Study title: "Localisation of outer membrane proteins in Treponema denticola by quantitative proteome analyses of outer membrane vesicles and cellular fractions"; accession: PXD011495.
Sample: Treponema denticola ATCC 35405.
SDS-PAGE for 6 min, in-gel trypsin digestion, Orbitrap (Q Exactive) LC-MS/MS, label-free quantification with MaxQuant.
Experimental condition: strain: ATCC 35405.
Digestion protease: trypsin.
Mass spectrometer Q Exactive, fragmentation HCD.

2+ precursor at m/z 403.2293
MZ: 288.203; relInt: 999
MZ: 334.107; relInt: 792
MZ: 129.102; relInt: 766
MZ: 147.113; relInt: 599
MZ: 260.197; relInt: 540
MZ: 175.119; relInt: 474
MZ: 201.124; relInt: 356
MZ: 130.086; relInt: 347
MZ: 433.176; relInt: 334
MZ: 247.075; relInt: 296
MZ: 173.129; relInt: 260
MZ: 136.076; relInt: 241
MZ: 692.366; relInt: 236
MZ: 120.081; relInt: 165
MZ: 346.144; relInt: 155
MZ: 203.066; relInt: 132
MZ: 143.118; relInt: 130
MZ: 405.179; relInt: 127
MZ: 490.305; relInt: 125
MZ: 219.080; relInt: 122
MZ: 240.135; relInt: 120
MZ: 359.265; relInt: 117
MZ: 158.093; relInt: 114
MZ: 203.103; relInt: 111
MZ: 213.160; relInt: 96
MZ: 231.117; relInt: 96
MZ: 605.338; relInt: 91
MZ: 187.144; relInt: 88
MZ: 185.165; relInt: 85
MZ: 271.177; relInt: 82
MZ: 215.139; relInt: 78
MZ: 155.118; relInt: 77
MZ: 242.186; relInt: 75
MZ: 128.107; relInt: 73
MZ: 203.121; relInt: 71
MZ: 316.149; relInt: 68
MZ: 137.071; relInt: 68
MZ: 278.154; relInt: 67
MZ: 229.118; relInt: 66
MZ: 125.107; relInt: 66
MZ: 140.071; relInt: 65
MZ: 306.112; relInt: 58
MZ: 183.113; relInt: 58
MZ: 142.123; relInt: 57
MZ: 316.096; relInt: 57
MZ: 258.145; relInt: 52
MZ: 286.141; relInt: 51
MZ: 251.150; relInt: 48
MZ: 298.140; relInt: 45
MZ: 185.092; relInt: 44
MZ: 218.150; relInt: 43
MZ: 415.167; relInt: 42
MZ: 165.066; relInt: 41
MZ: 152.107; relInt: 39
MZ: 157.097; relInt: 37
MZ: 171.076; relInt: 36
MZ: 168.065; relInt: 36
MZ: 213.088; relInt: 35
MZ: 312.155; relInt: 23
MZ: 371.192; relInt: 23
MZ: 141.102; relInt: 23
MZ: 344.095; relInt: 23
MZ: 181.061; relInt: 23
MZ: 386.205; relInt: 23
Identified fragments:
- y1 +K, 147.113
- y2 +I, 260.197
- y3 +V, 359.265
- y4 +M, 490.305
- y5 +D, 605.338
- y6 +S, 692.366
- b2 +LS, 201.124
- b3 +D, 316.149
- y1-H2O, 129.102
- y1-NH3, 130.086
- y2-H2O, 242.186
- b2-H2O, 183.113
- b3-H2O, 298.140
- a2, 173.129
- internal SDM-H2O, 316.096
- internal SDM, 334.107
- internal DMV, 346.144
- internal SDMV, 433.176
First choice: LSDMVIK (0.99)
Modified residues: none; Calculated mass: 804.4415 Da; Error: +3.1 ppm; Matched intensity: 51%; Bonds covered: 6 of 6; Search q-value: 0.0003